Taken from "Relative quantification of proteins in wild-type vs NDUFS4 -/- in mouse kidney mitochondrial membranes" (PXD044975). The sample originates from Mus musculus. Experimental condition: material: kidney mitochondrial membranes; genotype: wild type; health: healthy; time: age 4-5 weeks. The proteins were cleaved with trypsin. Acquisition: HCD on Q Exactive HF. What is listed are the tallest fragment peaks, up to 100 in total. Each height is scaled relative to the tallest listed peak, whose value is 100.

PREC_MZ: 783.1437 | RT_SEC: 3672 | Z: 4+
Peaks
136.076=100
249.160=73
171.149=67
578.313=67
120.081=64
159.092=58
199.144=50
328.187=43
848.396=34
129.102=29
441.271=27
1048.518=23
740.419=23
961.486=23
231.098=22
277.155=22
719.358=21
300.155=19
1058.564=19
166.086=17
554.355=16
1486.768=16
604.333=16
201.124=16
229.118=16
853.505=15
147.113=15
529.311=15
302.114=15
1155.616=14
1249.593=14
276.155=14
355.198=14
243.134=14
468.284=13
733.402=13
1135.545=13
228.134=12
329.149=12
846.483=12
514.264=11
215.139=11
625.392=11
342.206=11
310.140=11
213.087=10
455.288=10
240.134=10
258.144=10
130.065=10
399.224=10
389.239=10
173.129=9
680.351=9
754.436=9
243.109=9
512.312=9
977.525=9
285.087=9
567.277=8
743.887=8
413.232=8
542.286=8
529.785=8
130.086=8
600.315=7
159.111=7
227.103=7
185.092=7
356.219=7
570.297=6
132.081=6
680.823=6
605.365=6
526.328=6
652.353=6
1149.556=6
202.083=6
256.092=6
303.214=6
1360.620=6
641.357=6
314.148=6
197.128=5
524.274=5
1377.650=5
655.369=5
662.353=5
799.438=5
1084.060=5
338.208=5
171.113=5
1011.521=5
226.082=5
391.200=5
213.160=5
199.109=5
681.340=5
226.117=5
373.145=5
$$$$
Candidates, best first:
- YLWDASVEPDPEKIPSFPPDLGFPERK [0.90]
Formula: C147H213N33O43; Error: -1.2 ppm; Bond coverage: 10 of 26; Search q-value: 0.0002; Protein's organism: Mus musculus
Peak identities: {"120.081": "Imm-F", "129.102": "y1-H2O", "130.086": "y1-NH3", "136.076": "Imm-Y", "147.113": "y1", "159.092": "Imm-W", "240.134": "internal-ASV-H2O", "249.160": "a2", "258.144": "internal-ASV", "277.155": "b2", "303.214": "y2", "310.140": "internal-PDP", "355.198": "internal-PEK", "468.284": "internal-PEKI", "529.311": "y4", "529.785": "y9++", "567.277": "internal-PDPEK", "578.313": "y10++", "733.402": "y6", "743.887": "y13++", "846.483": "y7", "977.525": "y17++", "1058.564": "y9", "1155.616": "y10", "1486.768": "y13"}